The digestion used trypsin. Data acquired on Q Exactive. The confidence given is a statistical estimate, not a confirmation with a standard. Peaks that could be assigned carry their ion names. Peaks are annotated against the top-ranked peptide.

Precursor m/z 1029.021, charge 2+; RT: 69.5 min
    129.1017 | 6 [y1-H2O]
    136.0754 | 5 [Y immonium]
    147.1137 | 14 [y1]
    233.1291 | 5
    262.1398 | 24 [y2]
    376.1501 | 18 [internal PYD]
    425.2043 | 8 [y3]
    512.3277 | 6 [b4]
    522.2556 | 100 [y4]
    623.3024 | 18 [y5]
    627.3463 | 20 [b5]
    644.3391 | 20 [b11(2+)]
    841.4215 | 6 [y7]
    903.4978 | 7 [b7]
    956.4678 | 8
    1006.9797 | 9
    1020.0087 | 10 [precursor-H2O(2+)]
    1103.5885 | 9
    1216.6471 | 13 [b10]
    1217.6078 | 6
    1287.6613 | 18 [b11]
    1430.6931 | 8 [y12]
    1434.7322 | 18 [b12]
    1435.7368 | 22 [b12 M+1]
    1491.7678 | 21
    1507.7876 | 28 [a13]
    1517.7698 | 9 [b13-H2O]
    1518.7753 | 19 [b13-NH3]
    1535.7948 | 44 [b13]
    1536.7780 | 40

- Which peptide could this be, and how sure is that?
  LLREDYLAQNAFTPYDK [0.99]

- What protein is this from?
  V-type proton ATPase catalytic subunit A (LOC543862, A0A3Q7GYC4), residues 517 to 533; it is shared, with other genes numbering 4.

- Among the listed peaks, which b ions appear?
  b4, b5, b7, b10, b11, b12 and b13.

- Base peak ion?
  The annotation at m/z 522.2556 is y4, which stands for the last 4 residues (PYDK), charge 1+.